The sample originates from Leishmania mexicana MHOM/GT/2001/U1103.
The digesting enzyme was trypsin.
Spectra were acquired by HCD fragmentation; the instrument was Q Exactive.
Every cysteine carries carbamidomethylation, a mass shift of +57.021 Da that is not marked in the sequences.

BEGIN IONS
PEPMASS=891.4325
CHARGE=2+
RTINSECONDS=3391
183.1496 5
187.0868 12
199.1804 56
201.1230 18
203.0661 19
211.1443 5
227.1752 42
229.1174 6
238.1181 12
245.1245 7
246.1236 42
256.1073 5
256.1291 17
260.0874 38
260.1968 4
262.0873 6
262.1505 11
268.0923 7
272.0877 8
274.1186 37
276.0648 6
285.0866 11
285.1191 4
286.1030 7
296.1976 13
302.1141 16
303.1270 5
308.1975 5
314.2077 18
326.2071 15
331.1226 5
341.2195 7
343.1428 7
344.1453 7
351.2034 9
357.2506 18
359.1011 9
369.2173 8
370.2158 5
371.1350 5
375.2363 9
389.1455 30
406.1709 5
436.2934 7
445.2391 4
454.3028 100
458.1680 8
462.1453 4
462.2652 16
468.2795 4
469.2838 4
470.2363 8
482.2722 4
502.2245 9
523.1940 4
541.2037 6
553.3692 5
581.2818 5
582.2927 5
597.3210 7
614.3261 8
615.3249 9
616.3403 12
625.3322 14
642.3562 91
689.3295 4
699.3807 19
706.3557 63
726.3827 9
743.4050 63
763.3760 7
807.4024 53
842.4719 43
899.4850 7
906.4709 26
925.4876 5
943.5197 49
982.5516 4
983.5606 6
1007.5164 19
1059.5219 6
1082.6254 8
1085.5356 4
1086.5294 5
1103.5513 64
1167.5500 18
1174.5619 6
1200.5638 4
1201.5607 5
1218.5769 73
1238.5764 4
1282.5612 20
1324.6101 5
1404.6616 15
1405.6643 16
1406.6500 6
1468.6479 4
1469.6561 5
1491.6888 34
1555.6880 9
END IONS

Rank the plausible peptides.
* ILSWDCTVTPM[+15.9949]SLSR, 0.99

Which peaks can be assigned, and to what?
y2 +SR = 262.15 | y3 +L = 375.24 | y4 +S = 462.27 | y6 +PM[+15.9949] = 706.36 | y7 +T = 807.40 | y8 +V = 906.47 | y9 +T = 1007.52 | y10 +C = 1167.55 | y12 +WD = 1468.65 | y13 +S = 1555.69 | b2 +IL = 227.18 | b3 +S = 314.21 | y2-17 = 245.12 | y4-17 = 445.24 | y6-64 = 642.36 | y6-17 = 689.33 | y7-64 = 743.41 | y8-64 = 842.47 | y9-64 = 943.52 | y10-64 = 1103.55 | y11-64 = 1218.58 | y12-64 = 1404.66 | y13-64 = 1491.69 | b3-18 = 296.20 | b4-18 = 482.27 | a2 = 199.18 | int SWD-18 = 371.14 | int SWD = 389.15 | int WDC = 462.15 | y12-64 isotope = 1405.66 | y12 isotope = 1469.66

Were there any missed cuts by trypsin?
There are none.